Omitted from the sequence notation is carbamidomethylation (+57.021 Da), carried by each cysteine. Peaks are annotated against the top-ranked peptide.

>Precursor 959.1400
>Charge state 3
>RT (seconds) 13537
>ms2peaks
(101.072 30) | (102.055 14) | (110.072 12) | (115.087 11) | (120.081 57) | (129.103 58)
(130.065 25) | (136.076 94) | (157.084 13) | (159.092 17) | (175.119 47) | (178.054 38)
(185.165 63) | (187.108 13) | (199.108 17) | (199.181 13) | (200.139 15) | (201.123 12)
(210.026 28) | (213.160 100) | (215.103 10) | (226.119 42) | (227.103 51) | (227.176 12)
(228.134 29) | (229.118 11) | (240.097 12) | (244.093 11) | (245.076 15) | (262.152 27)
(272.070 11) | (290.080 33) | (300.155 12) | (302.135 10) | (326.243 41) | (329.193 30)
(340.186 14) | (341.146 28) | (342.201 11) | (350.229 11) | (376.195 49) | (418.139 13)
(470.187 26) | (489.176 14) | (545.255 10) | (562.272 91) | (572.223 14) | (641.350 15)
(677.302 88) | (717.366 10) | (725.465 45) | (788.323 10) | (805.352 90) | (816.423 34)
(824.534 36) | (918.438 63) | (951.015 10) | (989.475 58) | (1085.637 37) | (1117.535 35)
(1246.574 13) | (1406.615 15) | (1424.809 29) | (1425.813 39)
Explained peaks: imm(Q) at 101.072; imm(E) at 102.055; imm(W) at 159.092; y1 at 175.119; a2 at 185.165; int DV-CO at 187.108; int LI-CO at 199.181; int VQ-CO at 200.139; int LD-CO at 201.123; b2 at 213.160; int DV at 215.103; int LI at 227.176; int VQ at 228.134; int LD at 229.118; int QD at 244.093; int DE at 245.076; y2 at 262.152; int CE-H2O at 272.070; int CE at 290.080; int ALD at 300.155; int EAT at 302.135; b3 at 326.243; int ILD at 342.201; y3 at 376.195; int QCE at 418.139; int CEQA at 489.176; y4-NH3 at 545.255; y4 at 562.272; y5 at 677.302; y6-NH3 at 788.323; y6 at 805.352; y7 at 918.438; y8 at 989.475; y9 at 1117.535; y10 at 1246.574; y11 at 1406.615
Peptide candidates:
* VLILDEATSALDVQCEQALQDWNSR with an M+1 precursor, probability 90%
Chemical formula: C122H196N34O44S; Monoisotopic mass: 2873.3865 Da; Bond coverage: 13 of 24; Species: Homo sapiens; Measured neutral mass: 2874.398 Da (M+1 peak); Order not fixed by the main ion series: V1-L2, L4-Q14

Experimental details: Source organism: Homo sapiens. Experimental condition: material: peripheral blood mononuclear cells; treatment: inflammatory stimulation; extract: cytoplasmic protein fraction; method: Q Exactive, shotgun LC-MS/MS. Protein digestion was performed with trypsin. These are HCD spectra.